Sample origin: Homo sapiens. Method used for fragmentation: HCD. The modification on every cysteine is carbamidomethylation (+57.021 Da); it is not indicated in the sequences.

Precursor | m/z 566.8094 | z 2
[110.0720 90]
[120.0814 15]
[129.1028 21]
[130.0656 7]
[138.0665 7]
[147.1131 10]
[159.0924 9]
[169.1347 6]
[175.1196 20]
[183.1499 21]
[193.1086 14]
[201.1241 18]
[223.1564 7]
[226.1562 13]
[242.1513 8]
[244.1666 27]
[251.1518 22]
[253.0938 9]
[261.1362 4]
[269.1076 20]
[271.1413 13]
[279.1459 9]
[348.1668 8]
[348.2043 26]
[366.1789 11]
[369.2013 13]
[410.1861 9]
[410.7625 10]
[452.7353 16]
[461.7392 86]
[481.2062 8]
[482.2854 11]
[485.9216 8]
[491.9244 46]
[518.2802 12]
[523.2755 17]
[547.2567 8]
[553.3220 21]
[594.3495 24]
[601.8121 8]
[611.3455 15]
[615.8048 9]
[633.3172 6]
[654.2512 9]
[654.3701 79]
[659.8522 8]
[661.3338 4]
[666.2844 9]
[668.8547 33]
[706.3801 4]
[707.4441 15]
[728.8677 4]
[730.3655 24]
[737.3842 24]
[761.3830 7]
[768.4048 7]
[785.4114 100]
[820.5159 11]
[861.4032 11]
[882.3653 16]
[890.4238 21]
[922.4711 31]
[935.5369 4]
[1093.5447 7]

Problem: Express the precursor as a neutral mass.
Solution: Mass (neutral) 1131.604 Da, computed as (m/z − 1.00728) × 2.

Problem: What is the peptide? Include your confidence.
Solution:
- PLHMTALHGR | 99%

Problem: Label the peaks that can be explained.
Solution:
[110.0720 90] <immonium H>
[120.0814 15] <unknown>
[129.1028 21] <unknown>
[130.0656 7] <unknown>
[138.0665 7] <unknown>
[147.1131 10] <unknown>
[159.0924 9] <unknown>
[169.1347 6] <unknown>
[175.1196 20] <y1>
[183.1499 21] <a2>
[193.1086 14] <unknown>
[201.1241 18] <unknown>
[223.1564 7] <internal LH-CO>
[226.1562 13] <unknown>
[242.1513 8] <unknown>
[244.1666 27] <unknown>
[251.1518 22] <internal LH>
[253.0938 9] <unknown>
[261.1362 4] <unknown>
[269.1076 20] <internal HM>
[271.1413 13] <unknown>
[279.1459 9] <unknown>
[348.1668 8] <unknown>
[348.2043 26] <b3>
[366.1789 11] <unknown>
[369.2013 13] <y3>
[410.1861 9] <unknown>
[410.7625 10] <unknown>
[452.7353 16] <y8-H2O^2>
[461.7392 86] <y8^2>
[481.2062 8] <unknown>
[482.2854 11] <y4>
[485.9216 8] <unknown>
[491.9244 46] <unknown>
[518.2802 12] <y9^2>
[523.2755 17] <unknown>
[547.2567 8] <unknown>
[553.3220 21] <y5>
[594.3495 24] <unknown>
[601.8121 8] <unknown>
[611.3455 15] <unknown>
[615.8048 9] <unknown>
[633.3172 6] <b6-H2O>
[654.2512 9] <unknown>
[654.3701 79] <y6>
[659.8522 8] <unknown>
[661.3338 4] <unknown>
[666.2844 9] <unknown>
[668.8547 33] <unknown>
[706.3801 4] <unknown>
[707.4441 15] <unknown>
[728.8677 4] <unknown>
[730.3655 24] <unknown>
[737.3842 24] <unknown>
[761.3830 7] <unknown>
[768.4048 7] <unknown>
[785.4114 100] <y7>
[820.5159 11] <unknown>
[861.4032 11] <unknown>
[882.3653 16] <unknown>
[890.4238 21] <unknown>
[922.4711 31] <y8>
[935.5369 4] <unknown>
[1093.5447 7] <unknown>

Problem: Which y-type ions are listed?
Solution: y1, y3, y4, y5, y6, y7, y8 and y9.

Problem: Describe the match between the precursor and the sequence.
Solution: Error in ppm: +6.3 (calculated m/z 566.8058).

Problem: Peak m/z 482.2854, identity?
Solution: The peak at m/z 482.2854 is assigned to y4, which represents the last 4 residues (LHGR), charge 1+.

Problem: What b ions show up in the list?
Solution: b3.